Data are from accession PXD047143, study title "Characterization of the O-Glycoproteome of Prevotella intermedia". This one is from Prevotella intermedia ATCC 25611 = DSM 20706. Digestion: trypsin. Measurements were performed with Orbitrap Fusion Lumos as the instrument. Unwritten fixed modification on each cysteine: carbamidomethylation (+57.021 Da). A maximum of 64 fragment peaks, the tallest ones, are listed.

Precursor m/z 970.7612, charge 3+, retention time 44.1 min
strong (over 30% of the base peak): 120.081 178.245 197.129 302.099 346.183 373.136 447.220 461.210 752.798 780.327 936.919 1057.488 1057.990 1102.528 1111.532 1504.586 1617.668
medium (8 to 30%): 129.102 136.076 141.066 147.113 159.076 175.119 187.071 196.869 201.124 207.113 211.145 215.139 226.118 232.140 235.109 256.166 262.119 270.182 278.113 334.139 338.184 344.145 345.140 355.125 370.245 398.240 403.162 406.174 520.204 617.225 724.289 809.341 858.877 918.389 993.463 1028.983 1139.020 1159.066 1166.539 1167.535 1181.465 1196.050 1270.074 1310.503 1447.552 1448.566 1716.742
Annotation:
175.119 y1 +R
232.140 y2 +G
346.183 y3 +N
461.210 y4 +D
780.327 y7 +GFD
1181.465 y10 +M(diox)TH
1310.503 y11 +E
724.289 y12^2 +H
1504.586 y13 +G
752.798 y13^2
1617.668 y14 +I
809.341 y14^2
1716.742 y15 +V
858.877 y15^2
936.919 y17^2 +GV
993.463 y18^2 +I
1028.983 y19^2 +A
1057.488 y20^2 +G
1139.020 y21^2 +Y
1196.050 y22^2 +N
187.071 b2 +AD
302.099 b3 +D
373.136 b4 +A
520.204 b5 +F
355.125 b4-H2O
617.225 b6-NH3
159.076 a2
345.140 a4
256.166 int. GVV
262.119 int. FN
270.182 int. IGV
278.113 int. NY
334.139 int. DAF
406.174 int. NYGA
120.081 immonium F
136.076 immonium Y
1057.990 y20^2 13C
Ranked matches:
- ADDAFNYGAIGVVIGHEM(diox)THGFDDNGR - 85%
Modified residues: dioxidation on M18
Precursor mass error: -2.0 ppm
Residues whose order the peaks leave open: A1-D2, G11-V12, M18-H20, G21-D23